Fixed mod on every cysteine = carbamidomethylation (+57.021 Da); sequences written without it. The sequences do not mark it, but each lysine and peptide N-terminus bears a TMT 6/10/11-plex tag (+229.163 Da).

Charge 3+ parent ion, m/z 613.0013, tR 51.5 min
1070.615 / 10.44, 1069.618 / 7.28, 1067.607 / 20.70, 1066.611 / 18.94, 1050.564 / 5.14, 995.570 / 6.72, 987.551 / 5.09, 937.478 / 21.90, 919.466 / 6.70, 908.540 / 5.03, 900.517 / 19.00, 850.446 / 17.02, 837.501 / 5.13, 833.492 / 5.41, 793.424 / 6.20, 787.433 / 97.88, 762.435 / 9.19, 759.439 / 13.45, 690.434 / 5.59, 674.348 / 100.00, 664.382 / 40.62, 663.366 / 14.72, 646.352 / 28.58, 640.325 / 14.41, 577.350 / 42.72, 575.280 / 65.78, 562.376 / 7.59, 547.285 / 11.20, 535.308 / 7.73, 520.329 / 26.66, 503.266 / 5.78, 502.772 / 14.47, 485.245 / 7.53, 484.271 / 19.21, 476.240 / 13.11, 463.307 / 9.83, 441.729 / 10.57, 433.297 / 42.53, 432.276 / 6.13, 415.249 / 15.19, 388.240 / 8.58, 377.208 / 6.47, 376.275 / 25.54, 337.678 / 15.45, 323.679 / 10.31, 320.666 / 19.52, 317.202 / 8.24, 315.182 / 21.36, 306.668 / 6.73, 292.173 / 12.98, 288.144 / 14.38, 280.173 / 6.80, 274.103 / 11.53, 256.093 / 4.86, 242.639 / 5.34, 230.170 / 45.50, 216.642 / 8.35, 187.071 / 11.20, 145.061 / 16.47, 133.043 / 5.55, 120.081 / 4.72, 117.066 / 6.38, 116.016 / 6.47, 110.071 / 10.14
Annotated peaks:
- 376.28: y1+
- 433.30: y2+
- 520.33: y3+
- 577.35: y4+
- 664.38: y5+
- 793.42: y6+
- 850.45: y7+
- 937.48: y8+
- 1050.56: y9+
- 415.25: b2+
- 575.28: b3+
- 674.35: b4+
- 787.43: b5+
- 900.52: b6+
- 987.55: b7+
- 280.17: y4-H2O++
- 919.47: y8-H2O+
- 547.29: a3+
- 646.35: a4+
- 759.44: a5+
- 117.07: internal-SG-CO
- 145.06: internal-SG
- 187.07: internal-GE
- 256.09: internal-SGE-H2O
- 274.10: internal-SGE
- 133.04: C(cam) immonium
- 230.17: intact tag
First choice: GQCVLISGESGSGK, probability 0.99
Modified residues: only the fixed ones
Formula: C71[13C]8H135N19[15N]2O26S
Precursor mass error: +0.2 ppm
Explained intensity: 65%
Cleavages seen: 12 of 13
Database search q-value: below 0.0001
Measured neutral mass: 1835.982 Da
Residues whose order the peaks leave open: G1-Q2

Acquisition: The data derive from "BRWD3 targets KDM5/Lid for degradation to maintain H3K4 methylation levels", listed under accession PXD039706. The specimen is from Drosophila melanogaster. Conditions of this sample: material: embryos; time: 18-24 h after egg laying; extract: anti-HA immunoprecipitation; mixed conditions: BRWD3-HA IP and Oregon-R control IP, 3 replicates each. The peptides come from proteins digested with trypsin. Note that the data were acquired on Orbitrap Fusion with HCD fragmentation.